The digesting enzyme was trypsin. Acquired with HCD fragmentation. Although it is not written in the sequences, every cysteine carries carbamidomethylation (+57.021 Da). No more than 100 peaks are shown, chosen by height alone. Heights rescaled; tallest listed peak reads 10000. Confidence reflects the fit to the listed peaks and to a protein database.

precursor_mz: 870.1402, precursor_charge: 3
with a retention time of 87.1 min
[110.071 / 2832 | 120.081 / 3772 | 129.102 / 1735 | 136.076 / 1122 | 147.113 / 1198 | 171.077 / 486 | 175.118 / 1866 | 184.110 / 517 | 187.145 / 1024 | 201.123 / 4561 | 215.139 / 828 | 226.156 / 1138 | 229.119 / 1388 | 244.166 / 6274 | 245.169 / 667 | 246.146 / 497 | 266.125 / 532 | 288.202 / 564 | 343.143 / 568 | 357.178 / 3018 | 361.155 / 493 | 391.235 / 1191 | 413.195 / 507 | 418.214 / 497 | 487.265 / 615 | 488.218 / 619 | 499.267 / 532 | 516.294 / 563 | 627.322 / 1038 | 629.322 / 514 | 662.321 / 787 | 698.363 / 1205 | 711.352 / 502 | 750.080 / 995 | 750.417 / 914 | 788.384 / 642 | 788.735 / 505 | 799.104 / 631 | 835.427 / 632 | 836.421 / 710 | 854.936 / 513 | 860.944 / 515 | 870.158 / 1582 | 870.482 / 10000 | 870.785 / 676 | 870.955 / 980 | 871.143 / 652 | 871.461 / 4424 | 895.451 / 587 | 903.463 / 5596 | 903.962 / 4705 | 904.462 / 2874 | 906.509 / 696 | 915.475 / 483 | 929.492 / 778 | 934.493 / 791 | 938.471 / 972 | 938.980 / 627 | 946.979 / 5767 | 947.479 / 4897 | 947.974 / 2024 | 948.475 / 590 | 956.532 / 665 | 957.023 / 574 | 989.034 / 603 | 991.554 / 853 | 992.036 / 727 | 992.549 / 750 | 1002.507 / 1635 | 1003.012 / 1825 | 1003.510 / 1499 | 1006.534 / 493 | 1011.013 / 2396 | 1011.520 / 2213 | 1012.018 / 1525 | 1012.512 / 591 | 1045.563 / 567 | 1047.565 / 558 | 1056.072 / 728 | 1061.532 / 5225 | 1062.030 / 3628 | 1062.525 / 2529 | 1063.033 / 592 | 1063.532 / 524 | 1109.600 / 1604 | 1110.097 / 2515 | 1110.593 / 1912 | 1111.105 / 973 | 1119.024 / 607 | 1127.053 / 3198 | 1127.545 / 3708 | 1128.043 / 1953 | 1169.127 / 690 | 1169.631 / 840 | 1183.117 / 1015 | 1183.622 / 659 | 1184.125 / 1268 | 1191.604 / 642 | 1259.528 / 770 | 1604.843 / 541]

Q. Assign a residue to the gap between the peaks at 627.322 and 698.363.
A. A gap of 71.041 fits alanine (A), residue mass 71.037.

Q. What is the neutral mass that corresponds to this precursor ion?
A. Using (m/z − 1.00728) × 3, the mass is 2607.399 Da.

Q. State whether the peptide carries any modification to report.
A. None.

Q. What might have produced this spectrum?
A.
#1 TLFHQAHVAGETVARPLFLEFPK | 99%

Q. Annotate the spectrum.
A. 110.07 [immonium H], 120.08 [immonium F], 129.10 [y1-18], 147.11 [y1], 187.15 [a2], 215.14 [b2], 226.16 [y2-18], 244.17 [y2], 245.17 [y2 isotope], 357.18 [int(VAGE)], 391.24 [y3], 413.20 [int(FHQ)], 418.21 [b7^2+], 487.27 [y8-17^2+], 499.27 [b4], 627.32 [b5], 698.36 [b6], 835.43 [b7], 934.49 [b8], 991.55 [y18^2+], 1109.60 [b20^2+], 1110.10 [b20^2+ isotope], 1110.59 [b20^2+ 2nd isotope], 1183.12 [b21^2+], 1183.62 [b21^2+ isotope], 1184.13 [b21^2+ 2nd isotope], 1191.60 [b11]

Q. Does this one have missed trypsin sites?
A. Zero missed sites.

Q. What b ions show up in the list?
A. b2, b4, b5, b6, b7, b8, b11, b20 and b21.

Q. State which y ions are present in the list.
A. y1, y2, y3 and y18.

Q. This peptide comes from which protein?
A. Lysosomal alpha-glucosidase (GAA, P10253), residues 711 to 733.